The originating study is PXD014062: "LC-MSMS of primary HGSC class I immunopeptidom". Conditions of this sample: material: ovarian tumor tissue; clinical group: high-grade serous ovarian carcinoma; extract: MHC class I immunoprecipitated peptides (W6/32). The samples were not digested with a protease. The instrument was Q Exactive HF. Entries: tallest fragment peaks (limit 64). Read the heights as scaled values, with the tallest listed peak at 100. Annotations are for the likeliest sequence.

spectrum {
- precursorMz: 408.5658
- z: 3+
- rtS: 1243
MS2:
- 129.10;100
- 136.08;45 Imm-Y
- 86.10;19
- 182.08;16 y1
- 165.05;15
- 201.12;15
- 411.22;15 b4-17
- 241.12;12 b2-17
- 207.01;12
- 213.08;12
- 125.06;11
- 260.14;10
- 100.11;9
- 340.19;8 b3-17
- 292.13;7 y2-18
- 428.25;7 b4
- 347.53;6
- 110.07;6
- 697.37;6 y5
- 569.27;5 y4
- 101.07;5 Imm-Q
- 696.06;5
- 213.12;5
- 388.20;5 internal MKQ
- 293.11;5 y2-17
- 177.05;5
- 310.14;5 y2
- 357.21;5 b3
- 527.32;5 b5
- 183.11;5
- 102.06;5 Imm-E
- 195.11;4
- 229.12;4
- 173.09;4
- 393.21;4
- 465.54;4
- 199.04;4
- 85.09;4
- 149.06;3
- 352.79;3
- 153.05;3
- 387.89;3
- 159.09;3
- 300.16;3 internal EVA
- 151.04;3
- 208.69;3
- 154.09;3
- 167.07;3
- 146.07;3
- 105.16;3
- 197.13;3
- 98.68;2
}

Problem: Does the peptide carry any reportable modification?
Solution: No, none.

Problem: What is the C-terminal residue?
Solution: Tyrosine, Y.

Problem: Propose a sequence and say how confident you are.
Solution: KEVAVKMKQY
Confidence: secure, 99%

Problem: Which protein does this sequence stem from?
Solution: DNA-dependent protein kinase catalytic subunit (PRKDC, P78527), residues 712 to 721.

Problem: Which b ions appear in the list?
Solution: b3, b4 and b5.

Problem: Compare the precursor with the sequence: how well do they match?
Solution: The mass error is +1.0 ppm, as the calculated m/z is 408.5654.

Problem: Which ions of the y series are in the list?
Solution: y1, y2, y4 and y5.